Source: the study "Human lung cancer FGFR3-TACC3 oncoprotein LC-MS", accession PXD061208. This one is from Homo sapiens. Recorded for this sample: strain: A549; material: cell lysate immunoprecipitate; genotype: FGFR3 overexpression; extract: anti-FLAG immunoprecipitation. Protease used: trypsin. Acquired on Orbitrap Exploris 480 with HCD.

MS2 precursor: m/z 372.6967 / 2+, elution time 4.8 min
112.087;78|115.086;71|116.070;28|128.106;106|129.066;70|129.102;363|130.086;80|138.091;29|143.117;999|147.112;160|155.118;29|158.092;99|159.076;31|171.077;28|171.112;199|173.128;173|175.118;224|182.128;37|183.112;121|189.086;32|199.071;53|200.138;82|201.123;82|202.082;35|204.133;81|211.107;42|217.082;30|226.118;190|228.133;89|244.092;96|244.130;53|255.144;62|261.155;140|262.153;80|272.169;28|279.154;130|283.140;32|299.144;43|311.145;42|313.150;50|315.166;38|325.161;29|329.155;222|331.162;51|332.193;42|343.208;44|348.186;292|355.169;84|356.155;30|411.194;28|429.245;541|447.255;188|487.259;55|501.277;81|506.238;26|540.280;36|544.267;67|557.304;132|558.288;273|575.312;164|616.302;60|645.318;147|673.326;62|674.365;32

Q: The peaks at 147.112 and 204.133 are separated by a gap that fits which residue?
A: The interval measures 57.021 and matches glycine (G), residue mass 57.021.

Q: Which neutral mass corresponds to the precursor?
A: The value is 743.379 Da, the product of (m/z − 1.00728) and 2.

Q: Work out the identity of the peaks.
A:
147.112	y1 +K
204.133	y2 +G
332.193	y3 +Q
429.245	y4 +P
544.267	y5 +D
645.318	y6 +T
201.123	b2 +VT
129.102	y1-H2O
130.086	y1-NH3
315.166	y3-NH3
183.112	b2-H2O
173.128	a2
283.140	internal PQG

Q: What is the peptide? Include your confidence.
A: {"VTDPQGK": "99%"}